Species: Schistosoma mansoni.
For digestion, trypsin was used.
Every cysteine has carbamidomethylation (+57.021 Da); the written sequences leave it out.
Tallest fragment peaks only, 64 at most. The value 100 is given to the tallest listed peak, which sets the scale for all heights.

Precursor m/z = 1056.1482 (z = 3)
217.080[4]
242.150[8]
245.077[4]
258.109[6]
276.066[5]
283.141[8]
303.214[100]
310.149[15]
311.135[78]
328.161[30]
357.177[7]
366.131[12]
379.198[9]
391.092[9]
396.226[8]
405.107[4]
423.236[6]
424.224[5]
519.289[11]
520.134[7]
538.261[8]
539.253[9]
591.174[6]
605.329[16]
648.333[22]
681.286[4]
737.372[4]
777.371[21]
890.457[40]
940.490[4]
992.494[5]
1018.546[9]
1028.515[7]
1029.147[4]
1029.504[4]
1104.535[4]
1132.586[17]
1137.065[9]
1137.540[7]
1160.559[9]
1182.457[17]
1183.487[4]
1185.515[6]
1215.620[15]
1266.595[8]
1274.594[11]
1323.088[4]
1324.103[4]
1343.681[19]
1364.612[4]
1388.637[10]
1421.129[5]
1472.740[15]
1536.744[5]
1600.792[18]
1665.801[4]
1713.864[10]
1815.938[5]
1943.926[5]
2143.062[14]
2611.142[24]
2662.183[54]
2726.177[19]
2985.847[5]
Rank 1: QAQIDCDEAQETLQEQM[+15.9949]NKLEETDKR
Conf.: 0.90
Next best: n/a
Mods: oxidation on M17 | Elemental formula: C126H208N38O53S2 | Monoisotopic mass: 3165.4190 Da | Precursor mass error: +1.2 ppm | Explained intensity: 73% | Backbone bonds with an ion: 11 of 25 | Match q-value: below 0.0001 | Observed mass: 3165.423 Da | Order not shown by the fragments: Q1-Q3, C6-Q14, E15-M17, T23-D24, K25-R26
Peak annotations: 303.214 (y2); 311.135 (b3-NH3); 2662.183 (y22-CH4SO); 890.457 (y7); 328.161 (b3); 2611.142 (y21); 648.333 (y5); 777.371 (y6); 1343.681 (y11-CH4SO); 2726.177 (y22); 1600.792 (y13-CH4SO); 1132.586 (y9); 1472.740 (y12-CH4SO); 310.149 (b3-H2O); 2143.062 (y18-CH4SO); 519.289 (y4); 1713.864 (y14-CH4SO); 391.092 (int. DCD); 1018.546 (y8); 539.253 (b5-NH3); 242.150 (int. QI); 538.261 (b5-H2O); 357.177 (int. QID); 520.134 (int. DCDE); 423.236 (b4-H2O); 258.109 (int. QE); 1536.744 (y12); 276.066 (int. DC); 424.224 (b4-NH3); 405.107 (int. CDE); 217.080 (int. TD); 245.077 (int. DE)